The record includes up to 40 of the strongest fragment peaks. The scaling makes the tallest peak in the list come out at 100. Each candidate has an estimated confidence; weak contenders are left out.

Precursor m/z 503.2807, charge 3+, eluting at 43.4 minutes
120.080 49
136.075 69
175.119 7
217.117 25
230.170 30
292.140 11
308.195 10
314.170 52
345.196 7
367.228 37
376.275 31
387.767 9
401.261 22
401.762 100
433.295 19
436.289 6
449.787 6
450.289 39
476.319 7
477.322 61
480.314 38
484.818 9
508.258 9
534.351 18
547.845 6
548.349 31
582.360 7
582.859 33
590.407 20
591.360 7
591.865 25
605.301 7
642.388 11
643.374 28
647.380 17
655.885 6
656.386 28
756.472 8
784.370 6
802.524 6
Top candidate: (tmt)-HLYLFPGHPPT (confidence 99%)
Formula: C71[13C]4H107N16[15N]O16; Monoisotopic mass: 1506.8186 Da; Matched intensity: 39%; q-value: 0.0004; Protein: Caspase-2 (CASP2, P42575); Protein positions: 442-452; Species: Homo sapiens; Precursor neutral mass: 1506.820 Da; Order not shown by the fragments: G7-H8, P10-T11
Annotation:
120.080 49 immonium F
136.075 69 immonium Y
175.119 7 unknown
217.117 25 y2
230.170 30 cleaved tag
292.140 11 internal PGH
308.195 10 unknown
314.170 52 y3
345.196 7 unknown
367.228 37 b1
376.275 31 unknown
387.767 9 unknown
401.261 22 unknown
401.762 100 unknown
433.295 19 unknown
436.289 6 unknown
449.787 6 unknown
450.289 39 unknown
476.319 7 unknown
477.322 61 unknown
480.314 38 b2
484.818 9 unknown
508.258 9 y5
534.351 18 unknown
547.845 6 unknown
548.349 31 unknown
582.360 7 unknown
582.859 33 unknown
590.407 20 unknown
591.360 7 unknown
591.865 25 unknown
605.301 7 y6
642.388 11 unknown
643.374 28 b3
647.380 17 unknown
655.885 6 unknown
656.386 28 unknown
756.472 8 b4
784.370 6 unknown
802.524 6 unknown

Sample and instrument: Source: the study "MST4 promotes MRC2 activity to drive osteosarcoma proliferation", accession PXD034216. The sample was prepared from Homo sapiens. Recorded for this sample: strain: SaOS-2; material: osteosarcoma cells; tmt mix: MST4 overexpression and empty vector control, three replicates each. Proteins were proteolysed with trypsin. Peptides were fragmented with HCD and the spectra were recorded on Orbitrap Fusion.